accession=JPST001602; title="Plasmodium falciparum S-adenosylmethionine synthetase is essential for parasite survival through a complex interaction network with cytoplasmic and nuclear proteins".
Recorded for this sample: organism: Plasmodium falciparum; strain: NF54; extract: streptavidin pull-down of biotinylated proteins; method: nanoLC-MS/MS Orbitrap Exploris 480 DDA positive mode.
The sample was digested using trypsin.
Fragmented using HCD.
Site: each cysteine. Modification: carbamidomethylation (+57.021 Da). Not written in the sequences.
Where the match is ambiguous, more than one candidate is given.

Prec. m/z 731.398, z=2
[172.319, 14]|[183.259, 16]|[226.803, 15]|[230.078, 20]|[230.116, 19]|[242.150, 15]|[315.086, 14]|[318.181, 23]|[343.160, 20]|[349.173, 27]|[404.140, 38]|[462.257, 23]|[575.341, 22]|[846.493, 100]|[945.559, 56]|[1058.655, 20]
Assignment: SSNDLVSALLLSDK (0.90)
Modifications: none | Formula: C62H108N16O24 | Calculated mass: 1460.7722 Da | Bonds covered: 6 of 13 | Observed mass: 1460.781 Da | Residues whose order the peaks leave open: S1-D4, S7-L9, S12-K14
Matched peaks: 846.493 (y8); 945.559 (y9); 404.140 (b4); 349.173 (y3); 462.257 (y4); 575.341 (y5); 230.078 (internal ND); 343.160 (internal NDL); 1058.655 (y10)